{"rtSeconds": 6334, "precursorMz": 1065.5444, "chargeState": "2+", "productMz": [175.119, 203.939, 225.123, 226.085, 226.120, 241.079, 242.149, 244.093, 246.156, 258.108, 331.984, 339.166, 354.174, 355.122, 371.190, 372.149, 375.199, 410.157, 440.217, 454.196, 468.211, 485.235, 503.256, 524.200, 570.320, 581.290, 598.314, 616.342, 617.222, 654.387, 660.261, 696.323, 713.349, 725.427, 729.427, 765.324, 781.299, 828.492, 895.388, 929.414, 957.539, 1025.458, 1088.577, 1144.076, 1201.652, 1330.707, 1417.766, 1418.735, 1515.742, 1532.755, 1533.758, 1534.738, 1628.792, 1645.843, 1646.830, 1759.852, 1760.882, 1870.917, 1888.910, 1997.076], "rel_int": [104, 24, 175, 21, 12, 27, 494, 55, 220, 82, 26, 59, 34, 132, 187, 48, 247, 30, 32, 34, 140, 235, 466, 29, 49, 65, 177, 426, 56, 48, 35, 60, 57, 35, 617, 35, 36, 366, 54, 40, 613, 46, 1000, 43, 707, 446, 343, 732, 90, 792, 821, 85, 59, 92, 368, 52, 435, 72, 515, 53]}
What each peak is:
ion	m/z
y1 +R	175.119
y2 +A	246.156
y3 +E	375.199
y4 +Q	503.256
y5 +L	616.342
y6 +L	729.427
y7 +V	828.492
y8 +E	957.539
y9 +M	1088.577
y10 +I	1201.652
y11 +E	1330.707
y13 +DS	1532.755
y14 +L	1645.843
y16 +EN	1888.910
b2 +LQ	242.149
b3 +E	371.190
b4 +N	485.235
b5 +L	598.314
b6 +D	713.349
b8 +SE	929.414
y13-NH3	1515.742
y14-NH3	1628.792
y16-H2O	1870.917
b2-NH3	225.123
b4-NH3	468.211
b5-NH3	581.290
b6-NH3	696.323
b9-NH3	1025.458
a5	570.320
int EN	244.093
int QE	258.108
int QEN	372.149
y13 isotope	1533.758
Possible identities:
* LQENLDSEIMEVLLQEAR	near certain, 99%
Monoisotopic mass: 2129.0674 Da | Precursor error: +3.2 ppm | Intensity explained: 77% | Backbone bonds with an ion: 16 of 17 | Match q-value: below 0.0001 | Protein: Adenylate kinase isoenzyme 6 homolog (SMACR_04509, A0A8S9A1V3) | Residues: 118-135 | Species: Sordaria macrospora | Residues the ladder does not order: L1-Q2

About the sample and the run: The sample analysed here came from Sordaria macrospora. The sample: strain: R19027 (wild type); genotype: wild type; genome: PRJNA391581; material: mycelium; time: 7 days; medium: BMM liquid medium; method: trypsin digestion, pH 8. Cleaved with trypsin.